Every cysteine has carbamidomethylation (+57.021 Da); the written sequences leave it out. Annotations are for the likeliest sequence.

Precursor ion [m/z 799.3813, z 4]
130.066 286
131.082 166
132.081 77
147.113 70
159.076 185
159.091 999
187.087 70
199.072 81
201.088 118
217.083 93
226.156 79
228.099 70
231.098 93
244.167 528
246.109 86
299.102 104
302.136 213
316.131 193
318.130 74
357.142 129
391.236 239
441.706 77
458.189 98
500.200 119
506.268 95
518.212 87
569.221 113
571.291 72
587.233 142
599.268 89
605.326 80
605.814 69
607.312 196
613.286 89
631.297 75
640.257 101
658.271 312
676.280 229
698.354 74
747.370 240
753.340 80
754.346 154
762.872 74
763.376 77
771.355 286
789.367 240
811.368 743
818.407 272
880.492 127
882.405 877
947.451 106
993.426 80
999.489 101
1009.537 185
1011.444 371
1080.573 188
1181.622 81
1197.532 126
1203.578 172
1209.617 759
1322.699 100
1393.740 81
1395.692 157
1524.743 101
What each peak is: 147.113 is y1 +K, 244.167 is y2 +P, 391.236 is y3 +F, 506.268 is y4 +D, 607.312 is y5 +T, 754.346 is y6 +M(+15.99), 811.368 is y7 +G, 882.405 is y8 +A, 441.706 is y8++, 1011.444 is y9 +E, 1197.532 is y10 +W, 599.268 is y10++, 1203.578 is y21++, 159.076 is b2 +SA, 246.109 is b3 +S, 676.280 is b7, 789.367 is b8 +L, 999.489 is b19++, 226.156 is y2-H2O, 747.370 is y7-CH4SO, 818.407 is y8-CH4SO, 947.451 is y9-CH4SO, 228.099 is b3-H2O, 357.142 is b4-H2O, 458.189 is b5-H2O, 587.233 is b6-H2O, 658.271 is b7-H2O, 771.355 is b8-H2O, 131.082 is a2, 199.072 is internal-SE-H2O, 201.088 is internal-EA, 217.083 is internal-SE, 231.098 is internal-ET, 302.136 is internal-TEA, 316.131 is internal-EW, 318.130 is internal-SET, 159.091 is W immonium
Suggested sequence: SASETEALPSETRPLVEAEWEAGM(+15.99)TDFPK - secure
Modified residues: oxidation on M24
Chemical formula: C138H212N34O51S
Monoisotopic mass: 3193.4761 Da
Precursor mass error: +6.2 ppm
Bonds covered: 14 of 28
Species: Homo sapiens

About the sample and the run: Sample species: Homo sapiens. Peptides were produced with trypsin as the protease. Precursors were fragmented using HCD.